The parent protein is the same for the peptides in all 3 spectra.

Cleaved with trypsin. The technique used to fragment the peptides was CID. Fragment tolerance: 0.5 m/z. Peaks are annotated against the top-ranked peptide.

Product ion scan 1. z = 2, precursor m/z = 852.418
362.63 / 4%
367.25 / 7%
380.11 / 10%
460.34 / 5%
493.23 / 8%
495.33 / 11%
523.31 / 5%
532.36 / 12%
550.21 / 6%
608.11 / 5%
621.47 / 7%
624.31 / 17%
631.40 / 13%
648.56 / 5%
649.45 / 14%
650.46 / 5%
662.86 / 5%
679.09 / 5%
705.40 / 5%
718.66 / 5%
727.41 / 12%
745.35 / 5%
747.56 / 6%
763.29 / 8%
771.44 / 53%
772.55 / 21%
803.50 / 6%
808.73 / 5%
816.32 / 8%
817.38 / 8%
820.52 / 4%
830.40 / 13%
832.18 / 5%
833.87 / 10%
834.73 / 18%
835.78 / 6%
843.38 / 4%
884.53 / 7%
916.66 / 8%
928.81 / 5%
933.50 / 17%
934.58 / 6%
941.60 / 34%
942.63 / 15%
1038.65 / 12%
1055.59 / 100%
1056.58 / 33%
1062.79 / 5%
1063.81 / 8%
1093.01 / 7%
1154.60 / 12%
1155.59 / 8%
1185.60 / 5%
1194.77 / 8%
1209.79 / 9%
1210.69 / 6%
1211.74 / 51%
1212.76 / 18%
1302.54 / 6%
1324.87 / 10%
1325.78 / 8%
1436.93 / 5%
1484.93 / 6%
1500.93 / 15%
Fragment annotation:
y3	367.25
y4	495.33
y5	624.31
y6	771.44
y7	884.53
y8	941.60
y9	1055.59
y10	1154.60
y11	1211.74
y12	1324.87
y12^2	662.86
y13^2	727.41
b3	380.11
b4	493.23
b5	550.21
b6	649.45
b7	763.29
b8	820.52
b9	933.50
b11	1209.79
b13	1500.93
y9-NH3	1038.65
y11-NH3	1194.77
b5-H2O	532.36
b6-H2O	631.40
b7-H2O	745.35
b8-NH3	803.50
b9-NH3	916.66
b10-H2O	1062.79
a6	621.47
b6 iso1	650.46
y6 iso1	772.55
b9 iso1	934.58
y8 iso1	942.63
y9 iso1	1056.58
y10 iso1	1155.59
b11 iso1	1210.69
y11 iso1	1212.76
y12 iso1	1325.78
Assignment: SYELGVNGIFEQYGK (0.99)

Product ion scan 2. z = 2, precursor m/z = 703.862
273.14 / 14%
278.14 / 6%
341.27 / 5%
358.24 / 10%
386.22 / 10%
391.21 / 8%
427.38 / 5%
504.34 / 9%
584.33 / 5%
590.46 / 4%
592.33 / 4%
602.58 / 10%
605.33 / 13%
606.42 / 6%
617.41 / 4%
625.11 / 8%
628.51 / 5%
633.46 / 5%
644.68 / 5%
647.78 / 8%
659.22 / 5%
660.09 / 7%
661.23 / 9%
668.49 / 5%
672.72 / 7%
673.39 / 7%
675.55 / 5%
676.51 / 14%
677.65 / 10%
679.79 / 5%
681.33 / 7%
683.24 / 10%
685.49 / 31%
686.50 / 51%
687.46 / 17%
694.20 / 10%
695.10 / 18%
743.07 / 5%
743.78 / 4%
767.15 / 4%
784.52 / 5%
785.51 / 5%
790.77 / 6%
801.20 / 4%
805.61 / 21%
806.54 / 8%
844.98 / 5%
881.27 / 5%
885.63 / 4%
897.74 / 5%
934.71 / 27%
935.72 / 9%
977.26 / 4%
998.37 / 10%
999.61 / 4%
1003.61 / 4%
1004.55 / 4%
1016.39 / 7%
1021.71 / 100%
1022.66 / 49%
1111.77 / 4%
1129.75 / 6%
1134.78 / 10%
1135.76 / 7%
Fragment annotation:
y2	278.14
y3	391.21
y4	504.34
y5	605.33
y6	676.51
y7	805.61
y8	934.71
y9	1021.71
y10	1134.78
y11^2	625.11
b3	273.14
b4	386.22
b6	602.58
b11	1129.75
y9-H2O	1003.61
b6-H2O	584.33
b8-H2O	784.52
b9-H2O	885.63
b11-H2O	1111.77
a4	358.24
prec-H2O^2	695.10
y5 iso1	606.42
y7 iso1	806.54
y8 iso1	935.72
y9 iso1	1022.66
y10 iso1	1135.76
Assignment: TGNISEEATLLMK (0.99)

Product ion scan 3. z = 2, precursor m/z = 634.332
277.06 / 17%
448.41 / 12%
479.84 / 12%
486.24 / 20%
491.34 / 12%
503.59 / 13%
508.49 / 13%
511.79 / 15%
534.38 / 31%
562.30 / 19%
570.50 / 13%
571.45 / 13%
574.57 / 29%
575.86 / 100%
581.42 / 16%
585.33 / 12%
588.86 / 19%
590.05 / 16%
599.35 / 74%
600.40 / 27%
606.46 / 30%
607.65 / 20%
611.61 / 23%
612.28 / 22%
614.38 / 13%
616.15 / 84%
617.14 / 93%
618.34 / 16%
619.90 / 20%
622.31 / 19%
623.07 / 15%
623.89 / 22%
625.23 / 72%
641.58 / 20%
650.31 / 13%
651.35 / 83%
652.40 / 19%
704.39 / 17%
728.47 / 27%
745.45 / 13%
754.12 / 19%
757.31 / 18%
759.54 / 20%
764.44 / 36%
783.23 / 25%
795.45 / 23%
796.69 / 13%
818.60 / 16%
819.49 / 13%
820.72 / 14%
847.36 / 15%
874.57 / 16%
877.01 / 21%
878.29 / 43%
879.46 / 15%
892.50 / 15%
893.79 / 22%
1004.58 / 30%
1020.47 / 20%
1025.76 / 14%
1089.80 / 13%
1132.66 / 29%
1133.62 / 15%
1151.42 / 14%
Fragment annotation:
y5	651.35
y6	764.44
y7	878.29
b2	277.06
b5	617.14
b6	745.45
b7	892.50
b9^2	575.86
b4-H2O	486.24
b5-H2O	599.35
prec-H2O^2	625.23
b5-H2O iso1	600.40
b5 iso1	618.34
y5 iso1	652.40
y7 iso1	879.46
Assignment: EFLNIKFEEV (0.99)

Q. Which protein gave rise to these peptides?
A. Ribosomal processing cysteine protease Prp (SAMN02745229_02270, A0A1M5ZGL0, Butyrivibrio fibrisolvens).

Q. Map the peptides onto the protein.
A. TGNISEEATLLMK (75-87), SYELGVNGIFEQYGK (88-102), EFLNIKFEEV (103-112).

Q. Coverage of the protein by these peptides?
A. 34% of the protein: 38 of 112 residues.